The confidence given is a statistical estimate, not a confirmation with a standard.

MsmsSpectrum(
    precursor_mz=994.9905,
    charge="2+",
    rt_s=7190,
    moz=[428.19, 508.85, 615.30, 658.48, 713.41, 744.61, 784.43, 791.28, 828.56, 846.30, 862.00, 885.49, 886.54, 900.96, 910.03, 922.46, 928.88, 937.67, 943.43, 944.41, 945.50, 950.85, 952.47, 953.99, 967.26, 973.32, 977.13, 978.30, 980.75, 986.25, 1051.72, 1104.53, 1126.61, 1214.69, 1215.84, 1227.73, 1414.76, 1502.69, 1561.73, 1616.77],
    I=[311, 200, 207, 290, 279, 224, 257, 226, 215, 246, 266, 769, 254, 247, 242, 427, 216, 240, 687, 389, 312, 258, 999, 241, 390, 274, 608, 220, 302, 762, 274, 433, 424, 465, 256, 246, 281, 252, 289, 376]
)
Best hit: (cam)-AC(cam)GDSTLTQITAGLDPVGR
How sure: speculative, 35%
Close rivals: other (fair, 65%)
Assignments: [(885.49, "y9"), (986.25, "precursor-18^2+"), (1104.53, "b10"), (1126.61, "y11"), (428.19, "y4"), (1561.73, "b15"), (713.41, "y7"), (973.32, "b9-18"), (784.43, "y8"), (886.54, "y9 M+1"), (846.30, "b8-17"), (1227.73, "y12")]

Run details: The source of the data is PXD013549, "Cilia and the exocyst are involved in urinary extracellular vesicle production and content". The biological source of the sample is Canis lupus familiaris. Conditions of this sample: strain: MDCK; material: extracellular vesicles from conditioned medium; medium: MEM with 5% exosome-depleted FBS; extract: ultracentrifugation pellet, tryptic digest. Digested with trypsin. The mass spectrometer was LTQ Orbitrap Elite. The fragment scans are low resolution (about ±0.5 m/z).